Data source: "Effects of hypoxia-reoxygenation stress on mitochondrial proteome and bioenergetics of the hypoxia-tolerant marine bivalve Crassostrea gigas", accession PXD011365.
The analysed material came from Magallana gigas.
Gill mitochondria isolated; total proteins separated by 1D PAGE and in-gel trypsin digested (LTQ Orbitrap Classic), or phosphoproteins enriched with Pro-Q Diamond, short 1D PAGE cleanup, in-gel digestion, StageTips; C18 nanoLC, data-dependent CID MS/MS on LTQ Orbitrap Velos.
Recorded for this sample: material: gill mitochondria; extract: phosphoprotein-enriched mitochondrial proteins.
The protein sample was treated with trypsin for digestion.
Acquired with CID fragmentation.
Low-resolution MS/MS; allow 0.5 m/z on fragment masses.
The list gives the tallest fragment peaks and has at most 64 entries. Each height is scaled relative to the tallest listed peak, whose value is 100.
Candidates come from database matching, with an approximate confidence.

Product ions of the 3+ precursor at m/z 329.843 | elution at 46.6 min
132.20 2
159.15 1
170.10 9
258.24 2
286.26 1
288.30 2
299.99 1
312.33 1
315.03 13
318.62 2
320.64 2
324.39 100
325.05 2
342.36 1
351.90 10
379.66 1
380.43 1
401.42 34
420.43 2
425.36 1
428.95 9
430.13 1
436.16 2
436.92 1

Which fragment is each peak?
y5^2 at 351.90 | y6^2 +V at 401.42

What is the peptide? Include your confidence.
WVNYHLR, probable

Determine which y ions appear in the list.
y5 and y6.

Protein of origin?
Plastin-3 (CGI_10020447, K1R2D6), residues 171 to 177; it is shared, with other genes numbering 4.

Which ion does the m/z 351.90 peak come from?
m/z 351.90 = y5^2; the last 5 residues (NYHLR), charge 2+.

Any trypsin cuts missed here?
Count: 0.